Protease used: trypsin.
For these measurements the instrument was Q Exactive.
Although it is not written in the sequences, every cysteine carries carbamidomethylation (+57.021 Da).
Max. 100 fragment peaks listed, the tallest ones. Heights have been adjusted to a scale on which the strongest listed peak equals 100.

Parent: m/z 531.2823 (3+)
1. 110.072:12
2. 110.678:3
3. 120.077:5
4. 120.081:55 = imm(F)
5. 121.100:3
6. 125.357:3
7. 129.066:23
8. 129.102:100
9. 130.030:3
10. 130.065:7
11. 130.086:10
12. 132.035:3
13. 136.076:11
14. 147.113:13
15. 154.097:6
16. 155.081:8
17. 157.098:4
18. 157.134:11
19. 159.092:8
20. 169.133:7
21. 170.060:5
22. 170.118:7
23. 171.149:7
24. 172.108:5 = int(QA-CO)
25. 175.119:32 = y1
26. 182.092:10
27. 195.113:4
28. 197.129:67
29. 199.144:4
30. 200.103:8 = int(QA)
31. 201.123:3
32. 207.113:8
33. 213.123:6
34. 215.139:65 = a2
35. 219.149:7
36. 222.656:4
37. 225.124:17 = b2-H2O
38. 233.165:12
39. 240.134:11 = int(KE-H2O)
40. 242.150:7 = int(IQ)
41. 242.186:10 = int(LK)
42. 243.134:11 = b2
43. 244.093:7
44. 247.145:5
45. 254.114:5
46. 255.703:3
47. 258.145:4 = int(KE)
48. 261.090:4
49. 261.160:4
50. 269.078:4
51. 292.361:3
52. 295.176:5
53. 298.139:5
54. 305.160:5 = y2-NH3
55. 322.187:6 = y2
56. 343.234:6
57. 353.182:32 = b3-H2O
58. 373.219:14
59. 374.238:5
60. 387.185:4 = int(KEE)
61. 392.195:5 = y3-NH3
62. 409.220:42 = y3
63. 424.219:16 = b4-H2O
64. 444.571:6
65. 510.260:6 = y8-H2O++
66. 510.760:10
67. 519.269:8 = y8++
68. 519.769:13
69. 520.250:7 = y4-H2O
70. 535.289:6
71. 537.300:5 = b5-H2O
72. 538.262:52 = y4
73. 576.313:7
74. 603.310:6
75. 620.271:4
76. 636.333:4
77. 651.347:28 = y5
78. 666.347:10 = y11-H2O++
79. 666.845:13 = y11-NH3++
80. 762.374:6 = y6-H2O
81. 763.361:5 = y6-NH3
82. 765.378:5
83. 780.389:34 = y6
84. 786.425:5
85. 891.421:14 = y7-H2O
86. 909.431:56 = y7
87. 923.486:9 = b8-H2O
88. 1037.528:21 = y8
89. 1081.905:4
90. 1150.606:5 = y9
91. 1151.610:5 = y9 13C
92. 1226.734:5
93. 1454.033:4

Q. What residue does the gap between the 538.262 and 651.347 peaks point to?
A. The observed gap, 113.085, agrees with the residue mass of leucine or isoleucine (L/I), 113.084.

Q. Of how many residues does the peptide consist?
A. The peptide has 13 residues.

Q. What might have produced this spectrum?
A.
1. EIQALKEELESFR: 99%

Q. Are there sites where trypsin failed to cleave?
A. The sequence shows 1: after K6.

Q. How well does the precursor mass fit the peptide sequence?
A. Theoretical m/z = 531.2824, thus error = -0.2 ppm.

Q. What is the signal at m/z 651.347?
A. The identity of the m/z 651.347 peak is y5: the last 5 residues (LESFR), charge 1+.

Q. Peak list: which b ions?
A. b2.